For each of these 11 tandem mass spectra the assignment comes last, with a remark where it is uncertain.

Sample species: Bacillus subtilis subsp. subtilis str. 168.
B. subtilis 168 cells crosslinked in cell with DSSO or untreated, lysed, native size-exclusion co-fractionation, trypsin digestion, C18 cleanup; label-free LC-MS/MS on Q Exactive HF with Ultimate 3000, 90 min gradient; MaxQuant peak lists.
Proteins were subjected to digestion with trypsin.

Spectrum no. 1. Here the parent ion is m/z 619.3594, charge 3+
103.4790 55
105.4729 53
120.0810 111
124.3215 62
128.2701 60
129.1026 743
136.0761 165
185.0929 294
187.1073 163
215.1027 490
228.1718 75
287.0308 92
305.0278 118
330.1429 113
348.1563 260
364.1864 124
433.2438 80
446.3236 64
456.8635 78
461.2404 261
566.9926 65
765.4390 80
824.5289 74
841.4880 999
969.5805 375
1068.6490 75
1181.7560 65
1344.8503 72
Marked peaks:
- y8, 841.4880
- y9 +K, 969.5805
- y10 +V, 1068.6490
- b2 +VD, 215.1027
- a2, 187.1073
- internal PS, 185.0929
- internal VK, 228.1718
- internal PSY-H2O, 330.1429
- internal PSY, 348.1563
- internal SYL, 364.1864
- internal IPSY, 461.2404
- imm(Y), 136.0761
Candidates:
* VDIPSYLVKPGQTIGVR(me): 35%
Measured neutral mass: 1855.056 Da

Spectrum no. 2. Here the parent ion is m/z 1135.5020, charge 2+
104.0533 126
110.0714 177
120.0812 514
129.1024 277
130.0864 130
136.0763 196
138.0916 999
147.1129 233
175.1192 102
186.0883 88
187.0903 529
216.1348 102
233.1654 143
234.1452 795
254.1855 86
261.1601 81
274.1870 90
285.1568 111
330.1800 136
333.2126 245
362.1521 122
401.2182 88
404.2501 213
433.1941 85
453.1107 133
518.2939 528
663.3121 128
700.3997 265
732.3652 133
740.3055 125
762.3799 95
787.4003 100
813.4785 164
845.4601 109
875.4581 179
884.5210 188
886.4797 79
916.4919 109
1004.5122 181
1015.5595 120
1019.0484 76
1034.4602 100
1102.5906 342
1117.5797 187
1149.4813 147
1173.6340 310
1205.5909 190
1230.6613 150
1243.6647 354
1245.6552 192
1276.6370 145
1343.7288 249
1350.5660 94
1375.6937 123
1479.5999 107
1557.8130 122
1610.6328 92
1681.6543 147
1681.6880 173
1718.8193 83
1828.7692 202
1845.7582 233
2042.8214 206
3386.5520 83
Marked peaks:
- y1 +R, 175.1192
- y2 +V, 274.1870
- y5 +EME, 663.3121
- y6 +V, 762.3799
- y7 +L, 875.4581
- y8 +E, 1004.5122
- y9 +L, 1117.5797
- y10 +L, 1230.6613
- y14, 1718.8193
- b3 +C[+71.0371]DM[+31.9898], 453.1107
- imm(M), 104.0533
Candidates:
* C[+71.0371]DM[+31.9898]VDDEELLELVEMEVR: 40%
Measured neutral mass: 2268.989 Da

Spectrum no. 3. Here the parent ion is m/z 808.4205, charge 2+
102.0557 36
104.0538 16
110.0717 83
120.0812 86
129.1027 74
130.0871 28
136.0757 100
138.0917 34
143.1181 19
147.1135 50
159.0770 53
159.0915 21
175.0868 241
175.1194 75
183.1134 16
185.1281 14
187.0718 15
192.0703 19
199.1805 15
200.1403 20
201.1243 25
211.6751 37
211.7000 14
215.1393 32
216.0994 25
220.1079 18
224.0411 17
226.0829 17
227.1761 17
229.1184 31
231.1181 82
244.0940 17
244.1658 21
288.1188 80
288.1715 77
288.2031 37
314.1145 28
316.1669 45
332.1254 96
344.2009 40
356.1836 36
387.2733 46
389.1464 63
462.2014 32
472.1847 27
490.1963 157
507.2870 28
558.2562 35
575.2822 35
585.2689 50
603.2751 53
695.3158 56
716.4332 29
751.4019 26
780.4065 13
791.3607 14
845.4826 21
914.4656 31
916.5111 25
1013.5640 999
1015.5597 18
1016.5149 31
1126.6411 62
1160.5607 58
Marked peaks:
- y1 +R, 175.1194
- y2 +I, 288.2031
- y3 +V, 387.2733
- y6 +TLD, 716.4332
- y7 +E, 845.4826
- y8 +A, 916.5111
- y9 +P, 1013.5640
- y9++, 507.2870
- y10 +L, 1126.6411
- b2 +TG, 159.0770
- b3 +E, 288.1188
- b4 +W(ox), 490.1963
- b5 +L, 603.2751
- b4-H2O, 472.1847
- b5-H2O, 585.2689
- a4, 462.2014
- a5, 575.2822
- internal GE, 187.0718
- internal LD-CO, 201.1243
- internal TL, 215.1393
- internal LD, 229.1184
- internal W(ox)L-CO, 288.1715
- internal EW(ox)-H2O, 314.1145
- internal W(ox)L, 316.1669
- internal EW(ox), 332.1254
- internal GEW(ox), 389.1464
- imm(E), 102.0557
- imm(W), 159.0915
Candidates:
* TGEW(ox)LPAETLDVIR: 90%
Chemical formula: C72H114N18O24; Calculated mass: 1614.8253 Da; Intensity explained: 61%; Bond coverage: 10 of 13; Species: Bacillus subtilis; Measured neutral mass: 1614.826 Da

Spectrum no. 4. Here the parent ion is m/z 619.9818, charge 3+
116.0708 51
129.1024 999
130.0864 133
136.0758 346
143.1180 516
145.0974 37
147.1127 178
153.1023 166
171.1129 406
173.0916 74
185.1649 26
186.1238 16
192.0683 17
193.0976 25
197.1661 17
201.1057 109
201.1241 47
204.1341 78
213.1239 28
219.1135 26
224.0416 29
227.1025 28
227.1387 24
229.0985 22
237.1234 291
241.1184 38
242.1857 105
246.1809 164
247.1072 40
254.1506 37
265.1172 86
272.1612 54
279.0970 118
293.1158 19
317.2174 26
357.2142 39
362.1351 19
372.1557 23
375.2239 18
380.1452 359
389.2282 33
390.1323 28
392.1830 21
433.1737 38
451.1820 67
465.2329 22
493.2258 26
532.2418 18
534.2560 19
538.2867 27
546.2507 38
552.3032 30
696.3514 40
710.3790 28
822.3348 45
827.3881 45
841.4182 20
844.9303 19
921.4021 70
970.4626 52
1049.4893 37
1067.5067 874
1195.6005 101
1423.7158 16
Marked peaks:
- y1 +K, 147.1127
- y2 +V, 246.1809
- y3 +E, 375.2239
- y4 +Y, 538.2867
- y6 +SA, 696.3514
- y7 +M, 827.3881
- y8 +E(me), 970.4626
- y9 +P, 1067.5067
- y9++, 534.2560
- y10 +K, 1195.6005
- y12 +DL, 1423.7158
- b2 +VA, 171.1129
- b3 +T, 272.1612
- y1-H2O, 129.1024
- y1-NH3, 130.0864
- y3-H2O, 357.2142
- y9-H2O, 1049.4893
- b2-H2O, 153.1023
- b3-H2O, 254.1506
- b5-H2O, 532.2418
- a2, 143.1180
- internal AT-CO, 145.0974
- internal AT, 173.0916
- internal PE(me)-CO, 213.1239
- internal TY-CO, 237.1234
- internal PE(me), 241.1184
- internal LK, 242.1857
- internal TY-H2O, 247.1072
- internal TY, 265.1172
- internal YD, 279.0970
- internal E(me)MS, 362.1351
- internal PE(me)M, 372.1557
- internal TYD, 380.1452
- internal YDL, 392.1830
- internal E(me)MSA, 433.1737
- internal ATYD, 451.1820
- internal TYDL, 493.2258
- imm(Y), 136.0758
Candidates:
* VATYDLKPE(me)MSAYEVK: 85%
Chemical formula: C84H132N18O27S; Calculated mass: 1856.9230 Da; Intensity explained: 86%; Bond coverage: 12 of 15; Species: Bacillus subtilis; Measured neutral mass: 1856.924 Da

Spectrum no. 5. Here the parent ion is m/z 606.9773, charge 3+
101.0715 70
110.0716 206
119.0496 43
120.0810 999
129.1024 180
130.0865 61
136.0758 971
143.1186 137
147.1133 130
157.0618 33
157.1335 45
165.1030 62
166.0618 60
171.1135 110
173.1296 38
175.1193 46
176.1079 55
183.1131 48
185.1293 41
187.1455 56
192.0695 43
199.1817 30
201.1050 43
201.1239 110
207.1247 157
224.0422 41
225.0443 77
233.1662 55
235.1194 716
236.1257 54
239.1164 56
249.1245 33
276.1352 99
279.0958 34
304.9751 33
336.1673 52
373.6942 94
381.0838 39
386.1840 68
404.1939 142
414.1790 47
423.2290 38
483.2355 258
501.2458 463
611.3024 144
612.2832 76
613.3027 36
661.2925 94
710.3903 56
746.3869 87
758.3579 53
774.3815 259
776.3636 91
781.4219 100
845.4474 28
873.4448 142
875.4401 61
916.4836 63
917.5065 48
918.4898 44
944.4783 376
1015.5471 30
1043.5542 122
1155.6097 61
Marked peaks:
- y3 +HTF, 404.1939
- y4 +P, 501.2458
- y6 +FQ, 776.3636
- y7 +V, 875.4401
- b5, 661.2925
- b6 +I, 774.3815
- b7 +V, 873.4448
- b8 +A, 944.4783
- b9 +V, 1043.5542
- y2-H2O, 249.1245
- y3-H2O, 386.1840
- y4-H2O, 483.2355
- y5-H2O, 611.3024
- y5-NH3, 612.2832
- y6-H2O, 758.3579
- a6, 746.3869
- a7, 845.4474
- a8, 916.4836
- internal VA-CO, 143.1186
- internal VA, 171.1135
- internal PH-CO, 207.1247
- internal PH, 235.1194
- internal FQ, 276.1352
- internal PHT, 336.1673
- imm(Q), 101.0715
- imm(H), 110.0716
- imm(F), 120.0810
- imm(Y), 136.0758
Candidates:
* YPDREIVAVFQPHTF: 99%
Chemical formula: C86H123N21O23; Calculated mass: 1817.9101 Da; Intensity explained: 75%; Bond coverage: 7 of 14; Species: Bacillus subtilis; Measured neutral mass: 1817.910 Da; Termini: one end was not made by the enzyme

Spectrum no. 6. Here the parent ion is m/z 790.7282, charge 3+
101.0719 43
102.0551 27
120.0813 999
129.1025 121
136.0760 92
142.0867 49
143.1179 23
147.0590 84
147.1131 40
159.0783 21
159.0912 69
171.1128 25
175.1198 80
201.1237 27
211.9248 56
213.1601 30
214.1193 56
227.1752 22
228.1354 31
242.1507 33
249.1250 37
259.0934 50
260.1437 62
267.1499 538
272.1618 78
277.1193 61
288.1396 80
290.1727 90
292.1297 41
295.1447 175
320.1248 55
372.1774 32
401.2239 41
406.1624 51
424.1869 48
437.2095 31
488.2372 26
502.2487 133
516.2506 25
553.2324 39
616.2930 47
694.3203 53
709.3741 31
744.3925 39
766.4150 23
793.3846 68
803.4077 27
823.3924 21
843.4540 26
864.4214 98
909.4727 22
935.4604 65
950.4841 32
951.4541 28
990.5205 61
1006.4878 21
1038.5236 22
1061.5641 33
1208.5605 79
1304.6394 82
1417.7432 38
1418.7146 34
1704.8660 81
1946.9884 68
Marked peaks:
- y1 +K, 147.1131
- y2 +E[+14.0157], 290.1727
- y4 +PD, 502.2487
- y5 +N, 616.2930
- y6 +K, 744.3925
- y7 +V, 843.4540
- y8 +F, 990.5205
- y9 +A, 1061.5641
- y11 +DQ, 1304.6394
- y12 +L, 1417.7432
- y12++, 709.3741
- y14 +C[+71.0371]L, 1704.8660
- y15++ +I, 909.4727
- y16 +E, 1946.9884
- y17++ +E, 1038.5236
- b2 +FF, 295.1447
- b3 +E, 424.1869
- b4 +E, 553.2324
- y1-H2O, 129.1025
- y2-H2O, 272.1618
- a2, 267.1499
- internal LL, 227.1752
- internal FE-CO, 249.1250
- internal EE, 259.0934
- internal IC[+71.0371]-CO, 260.1437
- internal FE, 277.1193
- internal IC[+71.0371], 288.1396
- internal EEI, 372.1774
- internal IC[+71.0371]L, 401.2239
- internal FEE, 406.1624
- internal C[+71.0371]LLD, 516.2506
- imm(Q), 101.0719
- imm(E), 102.0551
- imm(F), 120.0813
Candidates:
* FFEEIC[+71.0371]LLDQAFVKNPDE[+14.0157]K: 40%
Measured neutral mass: 2369.163 Da

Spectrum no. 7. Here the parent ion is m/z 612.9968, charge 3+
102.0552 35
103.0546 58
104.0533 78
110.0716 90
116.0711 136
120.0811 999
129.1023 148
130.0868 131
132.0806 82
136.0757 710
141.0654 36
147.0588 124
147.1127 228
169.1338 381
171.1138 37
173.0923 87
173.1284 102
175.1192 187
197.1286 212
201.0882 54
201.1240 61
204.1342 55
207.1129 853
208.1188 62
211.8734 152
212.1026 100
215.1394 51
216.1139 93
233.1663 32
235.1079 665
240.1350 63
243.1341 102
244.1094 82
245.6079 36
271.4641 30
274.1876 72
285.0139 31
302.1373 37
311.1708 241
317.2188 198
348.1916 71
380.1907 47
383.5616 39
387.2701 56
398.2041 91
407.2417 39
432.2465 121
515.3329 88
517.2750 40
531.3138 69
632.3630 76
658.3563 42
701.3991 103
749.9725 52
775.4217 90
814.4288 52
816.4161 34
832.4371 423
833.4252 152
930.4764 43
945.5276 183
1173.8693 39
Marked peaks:
- y1 +K, 147.1127
- y3 +GI, 317.2188
- y4 +D, 432.2465
- y5 +V, 531.3138
- y6 +T, 632.3630
- y7 +E(me), 775.4217
- y8 +G, 832.4371
- y9 +L, 945.5276
- b2 +AY, 235.1079
- b3 +L, 348.1916
- b6 +PVN, 658.3563
- y1-H2O, 129.1023
- y1-NH3, 130.0868
- y8-H2O, 814.4288
- a2, 207.1129
- internal PV-CO, 169.1338
- internal LG, 171.1138
- internal GE(me)-CO, 173.0923
- internal TV-CO, 173.1284
- internal PV, 197.1286
- internal GE(me), 201.0882
- internal TV, 201.1240
- internal GE(me)T, 302.1373
- internal PVN, 311.1708
- internal PVNS, 398.2041
- imm(F), 120.0811
- imm(Y), 136.0757
- a2 iso1, 208.1188
Candidates:
* AYLPVNSFLGE(me)TVDGIK: 90%
Chemical formula: C85H133N19O26; Calculated mass: 1835.9669 Da; Intensity explained: 72%; Bond coverage: 11 of 16; Species: Bacillus subtilis; Measured neutral mass: 1835.969 Da

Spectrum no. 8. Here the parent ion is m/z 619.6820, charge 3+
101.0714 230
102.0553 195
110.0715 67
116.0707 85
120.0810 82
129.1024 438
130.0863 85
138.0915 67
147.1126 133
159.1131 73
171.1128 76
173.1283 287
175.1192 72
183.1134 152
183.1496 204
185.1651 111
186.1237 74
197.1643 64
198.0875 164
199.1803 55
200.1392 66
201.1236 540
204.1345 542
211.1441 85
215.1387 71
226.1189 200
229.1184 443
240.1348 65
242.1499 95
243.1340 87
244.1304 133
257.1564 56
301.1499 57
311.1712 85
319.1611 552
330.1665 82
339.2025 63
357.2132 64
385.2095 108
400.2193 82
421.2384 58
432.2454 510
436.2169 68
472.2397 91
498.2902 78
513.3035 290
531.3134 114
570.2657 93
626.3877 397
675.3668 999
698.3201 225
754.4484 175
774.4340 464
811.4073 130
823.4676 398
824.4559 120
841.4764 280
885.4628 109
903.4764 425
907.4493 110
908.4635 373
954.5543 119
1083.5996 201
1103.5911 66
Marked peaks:
- y1 +K, 147.1126
- y2 +G, 204.1345
- y3 +D, 319.1611
- y4 +L, 432.2454
- y5 +V, 531.3134
- y7 +GS, 675.3668
- y8 +V, 774.4340
- y9 +E, 903.4764
- y11 +SL, 1103.5911
- b3 +KQE(me), 400.2193
- b4 +L, 513.3035
- b5 +L, 626.3877
- b6 +Q, 754.4484
- b7 +S, 841.4764
- b7++, 421.2384
- b8 +L, 954.5543
- b9 +E, 1083.5996
- y1-H2O, 129.1024
- y1-NH3, 130.0863
- y2-H2O, 186.1237
- y3-H2O, 301.1499
- y9-H2O, 885.4628
- b2-NH3, 240.1348
- b2-H2O++, 120.0810
- b7-H2O, 823.4676
- b7-NH3, 824.4559
- internal SL-CO, 173.1283
- internal SL-H2O, 183.1134
- internal SL, 201.1236
- internal LE-CO, 215.1387
- internal VGS-H2O, 226.1189
- internal EV, 229.1184
- internal LQ, 242.1499
- internal LE, 243.1340
- internal VGS, 244.1304
- internal SLE, 330.1665
- internal GSVL, 357.2132
- internal QE(me)L, 385.2095
- internal QE(me)LL, 498.2902
- imm(Q), 101.0714
- imm(E), 102.0553
Candidates:
* KQE(me)LLQSLEVGSVLDGK: 90%
Chemical formula: C81H141N21O28; Calculated mass: 1856.0255 Da; Intensity explained: 79%; Bond coverage: 13 of 16; Species: Bacillus subtilis; Measured neutral mass: 1856.024 Da

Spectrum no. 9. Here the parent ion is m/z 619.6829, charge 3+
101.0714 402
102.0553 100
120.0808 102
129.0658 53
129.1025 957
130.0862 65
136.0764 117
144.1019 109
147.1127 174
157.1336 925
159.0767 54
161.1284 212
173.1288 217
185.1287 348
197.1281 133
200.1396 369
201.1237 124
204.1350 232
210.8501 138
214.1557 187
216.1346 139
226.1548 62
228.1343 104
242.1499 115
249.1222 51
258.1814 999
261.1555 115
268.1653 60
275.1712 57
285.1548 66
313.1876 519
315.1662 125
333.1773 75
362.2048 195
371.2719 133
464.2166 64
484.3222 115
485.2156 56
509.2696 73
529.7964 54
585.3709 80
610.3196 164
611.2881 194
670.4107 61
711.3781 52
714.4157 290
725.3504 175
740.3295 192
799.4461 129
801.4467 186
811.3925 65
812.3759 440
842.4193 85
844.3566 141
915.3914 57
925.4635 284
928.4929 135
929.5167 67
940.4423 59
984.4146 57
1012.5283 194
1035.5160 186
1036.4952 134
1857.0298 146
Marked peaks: none made
Candidates: no reliable match
Measured neutral mass: 1856.027 Da

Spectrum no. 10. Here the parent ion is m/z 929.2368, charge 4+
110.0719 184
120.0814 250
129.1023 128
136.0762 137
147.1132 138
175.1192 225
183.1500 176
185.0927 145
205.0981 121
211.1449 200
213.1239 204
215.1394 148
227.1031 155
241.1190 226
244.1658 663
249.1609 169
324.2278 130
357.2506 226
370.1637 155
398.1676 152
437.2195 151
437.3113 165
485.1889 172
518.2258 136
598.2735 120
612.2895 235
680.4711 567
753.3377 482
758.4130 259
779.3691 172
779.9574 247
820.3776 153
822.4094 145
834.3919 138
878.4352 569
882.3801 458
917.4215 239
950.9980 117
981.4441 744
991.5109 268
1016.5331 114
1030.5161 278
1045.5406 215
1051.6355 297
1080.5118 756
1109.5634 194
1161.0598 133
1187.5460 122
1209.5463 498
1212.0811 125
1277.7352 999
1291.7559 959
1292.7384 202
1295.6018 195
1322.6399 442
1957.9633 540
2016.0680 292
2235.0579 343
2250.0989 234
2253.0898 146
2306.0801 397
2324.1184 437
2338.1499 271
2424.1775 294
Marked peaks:
- y1 +K, 147.1132
- y2 +P, 244.1658
- y3 +L, 357.2506
- y6 +PLI, 680.4711
- y9 +EEL, 1051.6355
- y11 +PE(me), 1291.7559
- b6, 820.3776
- b7 +P, 917.4215
- b8 +I, 1030.5161
- b19, 2253.0898
- b20 +A, 2324.1184
- b21++ +V, 1212.0811
- y1-H2O, 129.1023
- b9-H2O, 1109.5634
- b19-H2O, 2235.0579
- b20-H2O, 2306.0801
- internal LPL, 324.2278
- internal PE(me)E, 370.1637
- internal LPLI, 437.3113
- internal PE(me)EEL, 612.2895
- imm(H), 110.0719
- imm(Y), 136.0762
Candidates:
* QRYWGEPIPVIHWEDGTSTAVPE(me)EELPLILPK: 25%
Measured neutral mass: 3712.918 Da

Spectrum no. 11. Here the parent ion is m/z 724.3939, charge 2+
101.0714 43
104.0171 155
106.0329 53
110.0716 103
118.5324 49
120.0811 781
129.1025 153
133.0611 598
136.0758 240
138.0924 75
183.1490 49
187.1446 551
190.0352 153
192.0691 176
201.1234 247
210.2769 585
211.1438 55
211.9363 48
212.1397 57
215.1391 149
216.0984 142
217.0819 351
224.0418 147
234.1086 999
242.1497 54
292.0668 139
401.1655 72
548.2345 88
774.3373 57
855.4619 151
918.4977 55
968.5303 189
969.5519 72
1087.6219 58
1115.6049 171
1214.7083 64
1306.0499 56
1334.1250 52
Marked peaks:
- y1 +N, 133.0611
- y2 +T, 234.1086
- b8, 855.4619
- b9 +L, 968.5303
- b10 +F, 1115.6049
- y2-H2O, 216.0984
- y2-NH3, 217.0819
- b2-NH3, 211.1438
- a10, 1087.6219
- internal VT, 201.1234
- internal QL, 242.1497
- internal GDDL, 401.1655
- imm(Q), 101.0714
- imm(F), 120.0811
Candidates:
* KVQLVGDDLFVTN: 90%
Chemical formula: C65H106N16O21; Calculated mass: 1446.7718 Da; Intensity explained: 54%; Bond coverage: 5 of 12; Species: Bacillus subtilis; Measured neutral mass: 1446.773 Da; Termini: one end was not made by the enzyme